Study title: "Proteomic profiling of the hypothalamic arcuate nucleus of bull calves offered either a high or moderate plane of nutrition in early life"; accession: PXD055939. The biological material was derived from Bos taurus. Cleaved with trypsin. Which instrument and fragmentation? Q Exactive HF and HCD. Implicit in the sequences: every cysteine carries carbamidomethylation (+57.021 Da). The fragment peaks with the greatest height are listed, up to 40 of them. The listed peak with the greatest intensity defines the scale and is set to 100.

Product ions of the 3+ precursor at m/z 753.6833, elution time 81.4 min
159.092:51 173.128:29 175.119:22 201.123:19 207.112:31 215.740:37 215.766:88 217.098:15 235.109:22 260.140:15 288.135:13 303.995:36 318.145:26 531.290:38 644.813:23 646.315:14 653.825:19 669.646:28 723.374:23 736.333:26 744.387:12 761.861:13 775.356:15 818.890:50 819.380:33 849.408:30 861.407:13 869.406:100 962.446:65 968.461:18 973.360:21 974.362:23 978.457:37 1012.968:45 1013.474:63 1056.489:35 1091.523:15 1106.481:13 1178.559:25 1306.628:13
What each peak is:
175.12,y1
531.29,y5
646.32,y6
775.36,y7
1306.63,y11
653.83,y11^2
761.86,y13^2
818.89,y14^2
869.41,y15^2
962.45,y16^2
1012.97,y17^2
1056.49,y18^2
235.11,b2
978.46,b17^2
644.81,y11-H2O^2
217.10,b2-H2O
318.15,b3-H2O
207.11,a2
260.14,int(TW-CO)
288.14,int(TW)
159.09,W immonium
1013.47,y17^2 isotope
Assignment: FSTWTNSEFRDLEDGGLER (0.99)
Modified residues: none
Calculated monoisotopic mass: 2258.0240 Da
Error: +1.8 ppm
Share of listed intensity explained: 60%
Protein: Epoxide hydrolase 1 (EPHX1, A0A3Q1M9R4)
Residues: 387-405
Organism: Bos taurus
Observed mass: 2258.028 Da
Residues whose order the peaks leave open: S7-E8, F9-L12, G15-L17